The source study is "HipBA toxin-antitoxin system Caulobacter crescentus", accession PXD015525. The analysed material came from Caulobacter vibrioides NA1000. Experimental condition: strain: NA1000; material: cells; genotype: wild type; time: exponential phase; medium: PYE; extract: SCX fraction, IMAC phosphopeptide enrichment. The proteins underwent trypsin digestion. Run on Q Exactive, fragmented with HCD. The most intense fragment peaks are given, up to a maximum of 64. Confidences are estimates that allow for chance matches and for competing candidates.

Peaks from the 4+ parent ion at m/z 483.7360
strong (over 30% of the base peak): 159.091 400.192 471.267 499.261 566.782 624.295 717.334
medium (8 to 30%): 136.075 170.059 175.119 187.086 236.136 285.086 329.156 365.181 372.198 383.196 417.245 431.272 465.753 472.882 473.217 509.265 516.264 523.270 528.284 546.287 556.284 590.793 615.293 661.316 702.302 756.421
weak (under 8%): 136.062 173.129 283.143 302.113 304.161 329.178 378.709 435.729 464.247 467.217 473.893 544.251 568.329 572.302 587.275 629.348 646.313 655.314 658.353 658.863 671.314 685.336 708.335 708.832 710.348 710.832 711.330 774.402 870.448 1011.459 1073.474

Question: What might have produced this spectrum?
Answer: GRDAVWDSDRIDEIER
Confidence: 0.99
Runners-up: none found

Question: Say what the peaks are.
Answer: 175.119 y1, 304.161 y2, 417.245 y3, 546.287 y4, 661.316 y5, 774.402 y6, 465.753 y7^2, 523.270 y8^2, 566.782 y9^2, 624.295 y10^2, 717.334 y11^2, 329.156 b3, 400.192 b4, 499.261 b5, 685.336 b6, 615.293 y10-18^2, 708.335 y11-18^2, 372.198 a4, 471.267 a5, 302.113 int. WD, 159.091 W immonium, 708.832 y11-18^2+i

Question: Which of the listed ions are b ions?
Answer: b3, b4, b5 and b6.

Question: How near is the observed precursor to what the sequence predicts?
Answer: The error is +0.8 ppm, given a calculated m/z of 483.7356.

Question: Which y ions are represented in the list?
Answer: y1, y2, y3, y4, y5, y6, y7, y8, y9, y10 and y11.